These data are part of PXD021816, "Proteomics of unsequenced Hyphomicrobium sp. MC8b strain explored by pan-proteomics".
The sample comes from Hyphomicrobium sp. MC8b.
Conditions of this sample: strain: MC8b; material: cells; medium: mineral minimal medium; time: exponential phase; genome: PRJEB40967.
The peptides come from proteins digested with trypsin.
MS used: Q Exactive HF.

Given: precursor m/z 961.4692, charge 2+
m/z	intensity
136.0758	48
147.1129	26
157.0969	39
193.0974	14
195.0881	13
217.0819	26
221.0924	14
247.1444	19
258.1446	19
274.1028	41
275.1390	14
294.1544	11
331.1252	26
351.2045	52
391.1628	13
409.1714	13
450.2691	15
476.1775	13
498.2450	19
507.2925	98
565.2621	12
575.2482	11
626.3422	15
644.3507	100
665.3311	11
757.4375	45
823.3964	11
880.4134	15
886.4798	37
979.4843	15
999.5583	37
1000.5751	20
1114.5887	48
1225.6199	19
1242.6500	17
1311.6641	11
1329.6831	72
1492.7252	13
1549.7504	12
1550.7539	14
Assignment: GVTDGYSQDLEIHGVGFK - 0.99
Modifications: none
Explained intensity: 83%
Cleavages seen: 15 of 17
Fragment matches:
imm(Y)	136.08
y1	147.11
b2	157.10
internal GY-CO	193.10
internal HG	195.09
internal TD	217.08
internal GY	221.09
b3	258.14
internal TDG	274.10
internal HGV	294.15
internal SQD	331.13
y3	351.20
y4	450.27
y5	507.29
b6-H2O	575.25
y6	644.35
y12^2	665.33
y7	757.44
y8	886.48
y9	999.56
y10	1114.59
y11-NH3	1225.62
y11	1242.65
y12-H2O	1311.66
y12	1329.68
y13	1492.73
y14	1549.75
y14 iso1	1550.75